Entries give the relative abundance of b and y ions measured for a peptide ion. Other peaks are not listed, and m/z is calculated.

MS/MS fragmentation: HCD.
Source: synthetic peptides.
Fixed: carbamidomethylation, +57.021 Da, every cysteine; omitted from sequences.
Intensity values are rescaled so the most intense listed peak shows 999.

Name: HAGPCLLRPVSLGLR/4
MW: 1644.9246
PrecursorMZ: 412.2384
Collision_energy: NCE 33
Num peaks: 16
175.119 612 y1
209.103 658 b2
266.125 446 b3
288.203 186 y2
345.224 999 y3
371.235 111 y7²⁺
449.285 81 y8²⁺
453.242 231 b8²⁺
458.309 182 y4
505.827 806 y9²⁺
523.208 239 b5
545.341 193 y5
551.303 80 b10²⁺
562.369 771 y10²⁺
594.819 174 b11²⁺
741.462 327 y7

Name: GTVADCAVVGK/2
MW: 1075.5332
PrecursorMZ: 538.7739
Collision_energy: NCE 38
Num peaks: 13
147.113 901 y1
159.076 453 b2
204.134 822 y2
258.145 404 b3
303.203 988 y3
329.182 121 b4
402.271 211 y4
444.209 112 b5
473.308 112 y5
633.339 427 y6
748.366 569 y7
819.403 999 y8
918.471 151 y9

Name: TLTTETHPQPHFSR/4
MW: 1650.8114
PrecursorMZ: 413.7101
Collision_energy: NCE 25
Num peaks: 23
215.139 232 b2
262.151 10 y2
290.152 12 y7³⁺
316.187 9 b3
322.169 80 y5²⁺
335.839 21 y8³⁺
369.521 52 y9³⁺
412.535 64 y10³⁺
434.725 329 y7²⁺
446.218 255 y11³⁺
479.901 999 y12³⁺
503.254 139 y8²⁺
517.595 27 y13³⁺
546.277 30 b5
546.278 30 y4
553.777 151 b10²⁺
553.778 151 y9²⁺
618.299 483 y10²⁺
643.331 260 y5
668.823 360 y11²⁺
719.347 69 y12²⁺
771.390 12 y6
868.442 221 y7

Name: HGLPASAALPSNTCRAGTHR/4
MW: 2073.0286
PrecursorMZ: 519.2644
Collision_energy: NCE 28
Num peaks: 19
175.119 19 y1
195.088 6 b2
308.172 18 b3
317.669 51 b7²⁺
353.188 67 b8²⁺
419.535 152 y11³⁺
457.230 27 y12³⁺
476.262 18 b5
479.735 4 y8²⁺
536.757 17 y9²⁺
563.294 31 b6
580.273 43 y10²⁺
628.799 999 y11²⁺
634.331 98 b7
685.341 80 y12²⁺
705.368 252 b8
720.860 69 y13²⁺
756.378 13 y14²⁺
818.452 34 b9

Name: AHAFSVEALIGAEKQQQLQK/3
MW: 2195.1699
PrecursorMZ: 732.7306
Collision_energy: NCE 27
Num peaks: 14
147.113 292 y1
209.103 805 b2
275.171 117 y2
280.140 318 b3
427.209 95 b4
792.441 113 y14²⁺
841.975 99 y15²⁺
885.491 266 y16²⁺
926.473 258 b9
959.026 304 y17²⁺
961.510 169 b18²⁺
994.544 999 y18²⁺
1039.557 105 b10
1157.627 275 y10

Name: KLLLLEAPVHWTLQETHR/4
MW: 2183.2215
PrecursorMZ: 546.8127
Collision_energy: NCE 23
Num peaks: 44
156.593 14 y2²⁺
175.119 64 y1
207.116 111 y3²⁺
242.186 97 b2
271.638 51 y4²⁺
291.223 23 b5²⁺
312.178 83 y2
335.667 189 y5²⁺
355.270 68 b3
355.744 116 b6²⁺
391.263 102 b7²⁺
392.209 36 y6²⁺
403.204 82 y9³⁺
413.226 217 y3
439.789 21 b8²⁺
442.733 42 y7²⁺
468.354 220 b4
468.577 357 y11³⁺
492.257 999 y12³⁺
505.641 21 b13³⁺
535.271 118 y13³⁺
535.773 142 y8²⁺
557.853 100 b10²⁺
572.965 159 y14³⁺
581.438 196 b5
591.342 22 b15³⁺
604.302 154 y9²⁺
610.660 103 y15³⁺
648.355 197 y16³⁺
653.836 33 y10²⁺
670.327 161 y5
670.711 38 b17³⁺
686.049 150 y17³⁺
701.416 219 b12²⁺
702.363 567 y11²⁺
710.481 334 b6
737.881 228 y12²⁺
757.958 175 b13²⁺
781.518 119 b7
802.402 205 y13²⁺
821.988 79 b14²⁺
858.944 164 y14²⁺
886.509 33 b15²⁺
915.487 97 y15²⁺

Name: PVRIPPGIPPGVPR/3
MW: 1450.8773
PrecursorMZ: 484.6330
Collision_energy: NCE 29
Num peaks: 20
175.119 26 y1
197.128 16 b2
263.161 220 y5²⁺
272.172 23 y2
282.187 23 b5²⁺
311.687 999 y6²⁺
330.713 5 b6²⁺
353.230 24 b3
359.224 96 b7²⁺
371.240 5 y3
415.766 30 b8²⁺
428.262 72 y4
464.292 15 b9²⁺
466.314 28 b4
525.314 549 y5
563.366 7 b5
622.367 474 y6
717.441 455 b7
792.473 8 y8
830.525 442 b8

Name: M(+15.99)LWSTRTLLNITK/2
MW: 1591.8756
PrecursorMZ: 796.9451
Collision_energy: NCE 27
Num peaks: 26
147.113 320 y1
248.160 999 y2
261.127 254 b2
361.245 212 y3
446.721 30 b7²⁺
447.206 207 b3
475.287 233 y4
503.263 68 b8²⁺
534.238 35 b4
559.805 142 b9²⁺
588.372 135 y5
616.826 561 b10²⁺
666.885 211 y11²⁺
673.368 186 b11²⁺
723.892 219 b12²⁺
791.387 89 b6
802.503 56 y7
892.435 43 b7
1005.519 156 b8
1059.652 41 y9
1118.603 302 b9
1146.684 119 y10
1232.646 346 b10
1332.763 141 y11
1345.730 390 b11
1446.777 167 b12

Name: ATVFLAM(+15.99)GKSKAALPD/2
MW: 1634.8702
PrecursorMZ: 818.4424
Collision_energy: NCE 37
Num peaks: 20
173.092 84 b2
231.098 999 y2
272.160 102 b3
344.182 60 y3
419.229 91 b4
517.271 13 y10²⁺
532.313 21 b5
603.350 30 b6
611.337 10 b12²⁺
614.351 9 y6
701.383 14 y7
732.400 14 y14²⁺
829.478 10 y8
886.499 21 y9
1022.534 14 b10
1033.535 10 y10
1104.572 12 y11
1221.666 12 b12
1292.703 19 b13
1405.787 11 b14

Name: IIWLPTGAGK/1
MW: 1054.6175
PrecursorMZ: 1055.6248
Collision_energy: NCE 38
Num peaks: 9
147.113 228 y1
204.134 271 y2
227.175 471 b2
275.171 184 y3
332.193 508 y4
413.255 342 b3
433.241 231 y5
530.293 999 y6
643.377 167 y7

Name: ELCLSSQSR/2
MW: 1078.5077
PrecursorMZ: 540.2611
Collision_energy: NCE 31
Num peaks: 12
175.119 39 y1
243.134 57 b2
262.151 60 y2
390.210 57 y3
403.165 108 b3
419.198 72 y7²⁺
475.740 6 y8²⁺
477.242 272 y4
516.249 6 b4
564.274 999 y5
677.358 581 y6
837.388 518 y7

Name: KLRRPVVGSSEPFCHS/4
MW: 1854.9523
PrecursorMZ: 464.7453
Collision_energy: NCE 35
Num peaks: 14
106.050 71 y1
243.109 375 y2
324.134 688 y5²⁺
375.758 27 b6²⁺
398.287 11 b3
403.139 362 y3
425.293 22 b7²⁺
453.803 137 b8²⁺
497.319 260 b9²⁺
540.835 590 b10²⁺
550.208 345 y4
554.389 12 b4
605.357 999 b11²⁺
647.261 475 y5